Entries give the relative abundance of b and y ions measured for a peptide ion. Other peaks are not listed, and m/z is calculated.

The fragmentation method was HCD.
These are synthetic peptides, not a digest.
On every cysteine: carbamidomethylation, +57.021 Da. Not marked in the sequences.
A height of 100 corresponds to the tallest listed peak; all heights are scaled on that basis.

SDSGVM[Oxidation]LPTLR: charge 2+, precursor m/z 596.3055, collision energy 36
175.119 18 y1
203.066 31 b2
288.203 4 y2
290.098 5 b3
347.120 9 b4
373.715 2 y6++
389.251 5 y3
423.249 2 y7++
446.188 5 b5
486.303 100 y4
593.224 2 b6
599.388 48 y5
746.423 59 y6
845.491 8 y7
902.513 13 y8
989.545 8 y9

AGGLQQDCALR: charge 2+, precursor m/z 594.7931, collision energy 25
129.066 10 b2
175.119 29 y1
186.087 15 b3
288.203 16 y2
299.171 38 b4
359.240 10 y3
427.230 27 b5
445.711 34 y7++
502.253 15 y8++
519.271 24 y4
530.764 23 y9++
555.289 10 b6
559.275 19 y10++
634.298 53 y5
670.315 6 b7
762.356 100 y6
830.346 2 b8
890.415 91 y7
901.383 5 b9
1003.499 2 y8
1014.467 7 b10
1060.520 7 y9
1117.542 1 y10

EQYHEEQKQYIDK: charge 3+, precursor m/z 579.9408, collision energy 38
147.113 58 y1
258.108 20 b2
262.140 100 y2
375.224 27 y3
538.287 32 y4
558.231 3 b4
659.325 32 y10++
666.346 22 y5
687.273 12 b5
740.857 11 y11++
794.441 12 y6
816.316 13 b6
944.374 5 b7
1180.584 14 y9